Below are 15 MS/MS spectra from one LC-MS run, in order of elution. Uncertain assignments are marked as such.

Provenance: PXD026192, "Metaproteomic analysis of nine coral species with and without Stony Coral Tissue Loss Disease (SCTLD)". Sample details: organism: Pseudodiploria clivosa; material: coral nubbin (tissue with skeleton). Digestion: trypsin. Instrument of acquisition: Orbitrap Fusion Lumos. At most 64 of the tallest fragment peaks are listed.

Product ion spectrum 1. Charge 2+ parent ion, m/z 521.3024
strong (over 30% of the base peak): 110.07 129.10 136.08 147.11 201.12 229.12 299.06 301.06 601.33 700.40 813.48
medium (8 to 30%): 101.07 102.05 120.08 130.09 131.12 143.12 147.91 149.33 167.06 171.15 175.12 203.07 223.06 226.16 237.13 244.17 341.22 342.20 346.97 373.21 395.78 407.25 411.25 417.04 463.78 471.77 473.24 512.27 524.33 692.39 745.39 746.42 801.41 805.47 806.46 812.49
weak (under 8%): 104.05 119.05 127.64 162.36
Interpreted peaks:
129.10	y_1-H2O+
201.12	a_2+
229.12	b_2+
700.40	y_6+
147.11	y_1+
601.33	y_5+
813.48	y_7+
244.17	y_2+
130.09	y_1-NH3+
226.16	y_2-H2O+
407.25	y_7++
473.24	y_4+
342.20	b_3+
463.78	y_8++
Candidate: DLLVKN(deam)NPK [0.80]; else DLLVKNN(deam)PK [0.20]
The doubt is over which residue is modified.
Neutral mass: 1040.590 Da

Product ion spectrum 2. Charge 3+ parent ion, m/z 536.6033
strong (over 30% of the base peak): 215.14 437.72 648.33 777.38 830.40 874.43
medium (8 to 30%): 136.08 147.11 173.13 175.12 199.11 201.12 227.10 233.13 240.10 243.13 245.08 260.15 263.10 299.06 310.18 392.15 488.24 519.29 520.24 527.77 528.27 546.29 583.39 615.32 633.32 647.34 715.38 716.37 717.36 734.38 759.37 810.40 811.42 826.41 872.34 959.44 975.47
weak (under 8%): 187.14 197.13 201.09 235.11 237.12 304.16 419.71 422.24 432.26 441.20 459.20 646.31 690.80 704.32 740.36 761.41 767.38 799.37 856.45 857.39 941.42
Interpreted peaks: -
Candidate: no confident match
Neutral mass: 1606.788 Da

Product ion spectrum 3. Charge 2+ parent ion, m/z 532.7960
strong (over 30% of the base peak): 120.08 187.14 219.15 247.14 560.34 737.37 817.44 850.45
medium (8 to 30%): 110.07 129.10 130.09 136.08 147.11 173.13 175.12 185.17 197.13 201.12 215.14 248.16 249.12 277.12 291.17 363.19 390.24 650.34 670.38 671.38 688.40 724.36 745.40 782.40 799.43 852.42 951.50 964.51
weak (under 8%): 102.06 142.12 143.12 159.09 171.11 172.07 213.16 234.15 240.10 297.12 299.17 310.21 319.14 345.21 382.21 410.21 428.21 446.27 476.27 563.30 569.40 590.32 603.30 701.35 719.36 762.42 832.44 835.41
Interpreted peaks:
219.15	a_2+
120.08	imm(F)
817.44	y_8+
247.14	b_2+
560.34	y_6+
291.17	y_3+
964.51	y_9+
390.24	y_4+
688.40	y_7+
129.10	y_1-H2O+
671.38	y_7-NH3+
147.11	y_1+
185.17	LV-CO internal
799.43	y_8-H2O+
249.12	FE-CO internal
277.12	FE internal
130.09	y_1-NH3+
171.11	GL internal
213.16	LV internal
234.15	y_2+
102.06	imm(E)
143.12	GL-CO internal
299.17	QGL internal
428.21	EQGL internal
Candidate: VFEQGLVGSK with an M+1 precursor [0.99]
Mods: none | Formula: C48H78N12O15 | Calculated mass: 1062.5710 Da | Share of listed intensity explained: 56% | Neutral mass: 1063.577 Da (M+1 peak)

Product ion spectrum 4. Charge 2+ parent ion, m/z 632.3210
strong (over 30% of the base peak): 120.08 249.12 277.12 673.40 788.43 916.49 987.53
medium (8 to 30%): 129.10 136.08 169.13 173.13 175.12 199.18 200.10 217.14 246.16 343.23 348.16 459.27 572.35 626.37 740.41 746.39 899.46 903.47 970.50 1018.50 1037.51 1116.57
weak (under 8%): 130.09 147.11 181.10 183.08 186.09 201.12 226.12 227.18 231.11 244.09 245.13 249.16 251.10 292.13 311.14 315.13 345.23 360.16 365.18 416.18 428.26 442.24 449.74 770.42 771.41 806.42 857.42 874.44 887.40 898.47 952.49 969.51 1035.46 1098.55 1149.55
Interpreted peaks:
626.37	y_6+
175.12	y_1+
136.08	imm(Y)
1018.50	y_9+
217.14	a_2+
740.41	y_7+
903.47	y_8+
1149.55	y_10+
360.16	b_3+
245.13	b_2+
428.26	y_4+
Candidate: IMDYNPTGPVR with an M+1 precursor [0.90]
Mods: none | Formula: C55H87N15O17S | Calculated mass: 1261.6125 Da | Share of listed intensity explained: 14% | Neutral mass: 1262.627 Da (M+1 peak)

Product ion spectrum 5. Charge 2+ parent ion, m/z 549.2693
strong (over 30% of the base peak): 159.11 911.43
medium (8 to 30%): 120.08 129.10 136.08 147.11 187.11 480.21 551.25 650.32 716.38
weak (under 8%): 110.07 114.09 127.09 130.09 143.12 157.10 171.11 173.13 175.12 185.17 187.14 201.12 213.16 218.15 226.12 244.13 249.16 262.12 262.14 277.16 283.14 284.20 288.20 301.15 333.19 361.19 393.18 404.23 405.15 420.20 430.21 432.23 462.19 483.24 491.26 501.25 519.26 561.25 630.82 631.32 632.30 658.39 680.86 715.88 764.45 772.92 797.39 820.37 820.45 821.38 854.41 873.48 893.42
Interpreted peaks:
159.11	a_2+
911.43	y_9+
187.11	b_2+
551.25	y_5+
480.21	y_4+
129.10	y_1-H2O+
120.08	imm(F)
650.32	y_6+
147.11	y_1+
854.41	y_8+
393.18	y_3+
797.39	y_7+
361.19	VGGF internal
262.14	y_2+
130.09	y_1-NH3+
262.12	GGF internal
244.13	b_3+
226.12	b_3-H2O+
893.42	y_9-H2O+
143.12	VA-CO internal
171.11	VA internal
632.30	y_6-H2O+
405.15	ASMN(deam) internal
283.14	b_4-H2O+
157.10	VG internal
430.21	b_5-H2O+
301.15	b_4+
Candidate: SVGGFVASMN(deam)K [0.99]
Mods: deamidation on N10 | Formula: C47H76N12O16S | Calculated mass: 1096.5223 Da | Share of listed intensity explained: 73% | Neutral mass: 1096.524 Da

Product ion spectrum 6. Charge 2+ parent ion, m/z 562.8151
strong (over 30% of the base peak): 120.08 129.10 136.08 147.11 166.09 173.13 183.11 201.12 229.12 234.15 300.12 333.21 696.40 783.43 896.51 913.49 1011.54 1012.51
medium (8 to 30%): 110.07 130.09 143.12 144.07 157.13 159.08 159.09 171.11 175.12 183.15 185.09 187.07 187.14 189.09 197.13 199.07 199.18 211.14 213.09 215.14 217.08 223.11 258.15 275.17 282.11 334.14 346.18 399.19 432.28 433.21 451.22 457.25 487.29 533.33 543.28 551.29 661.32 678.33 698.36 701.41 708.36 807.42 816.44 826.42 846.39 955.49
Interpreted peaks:
201.12	a_2+
229.12	b_2+
783.43	y_7+
129.10	y_1-H2O+
136.08	imm(Y)
696.40	y_6+
147.11	y_1+
896.51	y_8+
1011.54	y_9+
234.15	y_2+
333.21	y_3+
130.09	y_1-NH3+
533.33	y_5+
432.28	y_4+
451.22	SYTV internal
Candidate: LN(deam)LSYTVVSK [0.99]
Mods: deamidation on N2 | Formula: C51H85N11O17 | Calculated mass: 1123.6125 Da | Share of listed intensity explained: 41% | Neutral mass: 1123.616 Da

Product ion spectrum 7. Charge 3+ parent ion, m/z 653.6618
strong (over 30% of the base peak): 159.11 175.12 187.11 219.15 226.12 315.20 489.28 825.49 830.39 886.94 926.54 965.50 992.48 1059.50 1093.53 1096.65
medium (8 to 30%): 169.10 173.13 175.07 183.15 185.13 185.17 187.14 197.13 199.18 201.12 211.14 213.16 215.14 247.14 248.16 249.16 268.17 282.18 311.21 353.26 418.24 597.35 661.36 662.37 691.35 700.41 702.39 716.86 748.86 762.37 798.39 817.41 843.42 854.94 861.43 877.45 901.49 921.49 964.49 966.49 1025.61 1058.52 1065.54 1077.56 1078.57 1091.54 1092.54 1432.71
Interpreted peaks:
159.11	a_2+
187.11	b_2+
830.39	y_14++
965.50	y_8+
886.94	y_15++
748.86	y_13++
798.39	y_14-CH4SO++
854.94	y_15-CH4SO++
169.10	b_2-H2O+
282.18	b_3-H2O+
716.86	y_13-CH4SO++
248.16	y_2+
691.35	y_12++
1432.71	y_13-CH4SO+
Candidate: SVLYDDSTIN(deam)KVEM(ox)VTK [0.85]; else other [0.15]
Mods: deamidation on N10 and oxidation on M14 | Formula: C84H139N19O32S | Calculated mass: 1957.9554 Da | Share of listed intensity explained: 26% | Neutral mass: 1957.964 Da

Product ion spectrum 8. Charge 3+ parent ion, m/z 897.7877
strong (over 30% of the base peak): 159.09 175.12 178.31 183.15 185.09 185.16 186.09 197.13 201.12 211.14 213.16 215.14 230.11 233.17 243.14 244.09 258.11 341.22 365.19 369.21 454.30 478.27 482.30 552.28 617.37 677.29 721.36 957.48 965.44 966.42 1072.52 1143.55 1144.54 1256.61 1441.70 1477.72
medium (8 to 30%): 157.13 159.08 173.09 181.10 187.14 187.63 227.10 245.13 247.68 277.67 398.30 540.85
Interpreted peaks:
1143.55	y_10+
369.21	b_4+
183.15	a_2+
341.22	a_4+
1072.52	y_9+
1256.61	y_11+
957.48	y_8+
478.27	y_4+
1441.70	y_13+
211.14	b_2+
482.30	b_5+
454.30	a_5+
230.11	ASA internal
721.36	y_13++
Candidate: LPTGLYFGASAATGQLADNHDIMSIK [0.90]
Mods: none | Formula: C119H187N31O38S | Calculated mass: 2690.3374 Da | Share of listed intensity explained: 37% | Neutral mass: 2690.341 Da

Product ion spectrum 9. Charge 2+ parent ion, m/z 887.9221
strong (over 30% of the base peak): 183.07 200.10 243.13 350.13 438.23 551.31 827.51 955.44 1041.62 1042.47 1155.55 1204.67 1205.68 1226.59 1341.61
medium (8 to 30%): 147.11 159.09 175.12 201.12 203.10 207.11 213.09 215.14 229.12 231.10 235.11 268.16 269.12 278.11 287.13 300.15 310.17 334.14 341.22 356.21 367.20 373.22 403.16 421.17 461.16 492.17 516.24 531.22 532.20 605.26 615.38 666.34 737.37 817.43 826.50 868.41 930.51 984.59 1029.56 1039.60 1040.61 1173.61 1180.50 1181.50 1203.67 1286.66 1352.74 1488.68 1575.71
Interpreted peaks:
1042.47	y_10+
200.10	b_2+
438.23	y_4+
1155.55	y_11+
955.44	y_9+
1226.59	y_12+
551.31	y_5+
350.13	SFD internal
183.07	b_2-NH3+
1341.61	y_13+
367.20	y_3+
737.37	y_7+
287.13	b_3+
1575.71	y_15+
666.34	y_6+
868.41	y_8+
269.12	b_3-H2O+
147.11	y_1+
421.17	SFDA internal
207.11	SF-CO internal
201.12	LS internal
235.11	SF internal
1488.68	y_14+
531.22	b_5-H2O+
300.15	DAL internal
229.12	N(deam)I internal
334.14	FDA internal
532.20	b_5-NH3+
310.17	y_2+
Candidate: AQSFDALSSMAN(deam)IAGYK [0.99]
Mods: deamidation on N12 | Formula: C77H119N19O27S | Calculated mass: 1773.8244 Da | Share of listed intensity explained: 55% | Neutral mass: 1773.830 Da

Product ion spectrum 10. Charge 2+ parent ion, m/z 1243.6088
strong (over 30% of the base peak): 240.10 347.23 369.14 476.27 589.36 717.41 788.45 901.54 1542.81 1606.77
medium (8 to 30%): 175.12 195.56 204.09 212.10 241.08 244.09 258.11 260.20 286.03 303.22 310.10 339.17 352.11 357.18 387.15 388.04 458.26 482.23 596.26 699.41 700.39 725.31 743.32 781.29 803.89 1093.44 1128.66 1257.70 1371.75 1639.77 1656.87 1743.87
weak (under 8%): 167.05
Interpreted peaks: -
Candidate: no reliable match
Neutral mass: 2485.203 Da

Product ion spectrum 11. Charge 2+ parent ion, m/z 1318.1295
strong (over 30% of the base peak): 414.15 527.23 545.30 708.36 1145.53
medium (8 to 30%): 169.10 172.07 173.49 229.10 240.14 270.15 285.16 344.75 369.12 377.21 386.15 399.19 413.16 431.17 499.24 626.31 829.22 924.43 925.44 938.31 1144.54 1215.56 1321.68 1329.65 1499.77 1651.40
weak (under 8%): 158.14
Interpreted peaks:
545.30	y_5+
527.23	b_5-NH3+
708.36	y_6+
1145.53	y_10+ isotope
414.15	b_4-NH3+
1215.56	y_11+
1144.54	y_10+
924.43	y_8+
377.21	y_3+
431.17	b_4+
626.31	b_6-NH3+
285.16	GNI internal
172.07	GN internal
399.19	PATE internal
270.15	PAT internal
413.16	b_4-H2O+
169.10	PA internal
Candidate: QMGNIVSQYDGLIAGYTDYPATEK with an M+1 precursor [0.90]
Mods: none | Formula: C116H176N28O40S | Calculated mass: 2633.2319 Da | Share of listed intensity explained: 71% | Neutral mass: 2634.244 Da (M+1 peak)

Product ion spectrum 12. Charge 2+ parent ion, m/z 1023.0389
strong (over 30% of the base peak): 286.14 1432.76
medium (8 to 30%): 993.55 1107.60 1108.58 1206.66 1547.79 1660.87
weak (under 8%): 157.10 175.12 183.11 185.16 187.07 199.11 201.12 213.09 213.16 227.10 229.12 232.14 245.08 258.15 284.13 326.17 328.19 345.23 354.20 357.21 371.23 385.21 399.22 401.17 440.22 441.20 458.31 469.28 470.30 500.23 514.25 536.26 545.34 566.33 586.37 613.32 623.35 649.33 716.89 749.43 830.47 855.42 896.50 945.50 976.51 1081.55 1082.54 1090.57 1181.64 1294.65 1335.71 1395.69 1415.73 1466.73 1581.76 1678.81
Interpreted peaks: -
Candidate: none found
Neutral mass: 2044.063 Da

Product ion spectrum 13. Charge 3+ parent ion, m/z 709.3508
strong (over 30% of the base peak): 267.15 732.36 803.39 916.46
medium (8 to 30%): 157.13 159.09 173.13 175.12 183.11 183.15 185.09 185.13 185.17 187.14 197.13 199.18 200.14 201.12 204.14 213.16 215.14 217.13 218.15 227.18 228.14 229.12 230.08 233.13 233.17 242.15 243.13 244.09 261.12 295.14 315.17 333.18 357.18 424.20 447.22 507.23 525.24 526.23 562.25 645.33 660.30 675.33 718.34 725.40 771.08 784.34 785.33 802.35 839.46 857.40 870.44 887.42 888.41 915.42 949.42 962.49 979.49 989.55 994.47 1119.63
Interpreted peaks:
803.39	y_8+
732.36	y_7+
916.46	y_9+
267.15	a_2+
447.22	y_4+
562.25	y_5+
802.35	PYYTYN internal
645.33	y_12-NH3++
675.33	y_6+
333.18	y_3+
204.14	y_2+
525.24	PYYT internal
718.34	b_5+
315.17	y_3-H2O+
242.15	LAG internal
295.14	b_2+
Candidate: FFPYYTYNILAGIDNEGK with an M+1 precursor [0.98]
Mods: none | Formula: C102H141N21O29 | Calculated mass: 2124.0204 Da | Share of listed intensity explained: 42% | Neutral mass: 2125.031 Da (M+1 peak)

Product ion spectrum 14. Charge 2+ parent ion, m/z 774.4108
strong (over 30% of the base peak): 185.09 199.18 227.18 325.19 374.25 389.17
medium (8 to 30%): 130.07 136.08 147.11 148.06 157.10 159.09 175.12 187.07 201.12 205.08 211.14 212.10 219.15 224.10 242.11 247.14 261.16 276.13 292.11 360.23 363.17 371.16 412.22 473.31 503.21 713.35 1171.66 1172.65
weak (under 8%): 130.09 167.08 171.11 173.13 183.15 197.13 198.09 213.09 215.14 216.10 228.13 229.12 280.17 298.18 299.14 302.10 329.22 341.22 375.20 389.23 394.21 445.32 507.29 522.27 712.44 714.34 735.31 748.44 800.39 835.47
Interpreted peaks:
389.17	y_4+
227.18	b_2+
374.25	b_3+
199.18	a_2+
185.09	SP internal
325.19	PLN internal
157.10	SP-CO internal
473.31	b_4+
292.11	y_3+
412.22	SPLN internal
371.16	y_4-H2O+
219.15	FV-CO internal
276.13	FQ internal
360.23	IFV internal
148.06	y_1+
247.14	FV internal
205.08	y_2+
261.16	IF internal
224.10	PSG-H2O internal
187.07	y_2-H2O+
242.11	PSG internal
212.10	NP internal
503.21	y_5+
211.14	PL internal
713.35	y_7+
363.17	FQS internal
167.08	SP-H2O internal
835.47	b_7+
800.39	y_8+
522.27	FVFQ internal
445.32	a_4+
183.15	PL-CO internal
507.29	IFVF internal
394.21	FVF internal
298.18	SPL internal
228.13	LN internal
375.20	VFQ internal
748.44	b_6+
216.10	QS internal
280.17	SPL-H2O internal
198.09	QS-H2O internal
Candidate: IIFVFQSPLNPSGE [0.99]
Mods: none | Formula: C73H110N16O21 | Calculated mass: 1546.8031 Da | Share of listed intensity explained: 77% | Neutral mass: 1546.807 Da | Specificity: one end was not made by the enzyme

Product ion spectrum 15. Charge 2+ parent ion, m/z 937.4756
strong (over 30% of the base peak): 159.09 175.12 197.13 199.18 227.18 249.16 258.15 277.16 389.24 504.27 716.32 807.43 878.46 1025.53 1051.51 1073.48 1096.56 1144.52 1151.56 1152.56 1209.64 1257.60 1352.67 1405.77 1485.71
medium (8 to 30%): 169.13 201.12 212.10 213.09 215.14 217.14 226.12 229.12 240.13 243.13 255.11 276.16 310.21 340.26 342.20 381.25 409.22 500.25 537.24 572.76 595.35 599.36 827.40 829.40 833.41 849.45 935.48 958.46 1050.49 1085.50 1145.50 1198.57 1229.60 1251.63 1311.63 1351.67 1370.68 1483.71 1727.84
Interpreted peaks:
1485.71	b_13+
1073.48	b_9+
1144.52	b_10+
1257.60	b_11+
1352.67	b_12-H2O+
504.27	y_4+
258.15	y_2-H2O+
716.32	b_6+
389.24	y_3+
1370.68	b_12+
1229.60	a_11+
537.24	b_9++
276.16	y_2+
500.25	b_4+
572.76	b_10++
829.40	b_7+
958.46	b_8+
342.20	LID internal
1727.84	b_15+
255.11	b_2-NH3+
Candidate: N(deam)RLN(deam)SELEDALIDLEK [0.99]
Mods: deamidation on N1 and deamidation on N4 | Formula: C79H132N20O32 | Calculated mass: 1872.9317 Da | Share of listed intensity explained: 35% | Neutral mass: 1872.937 Da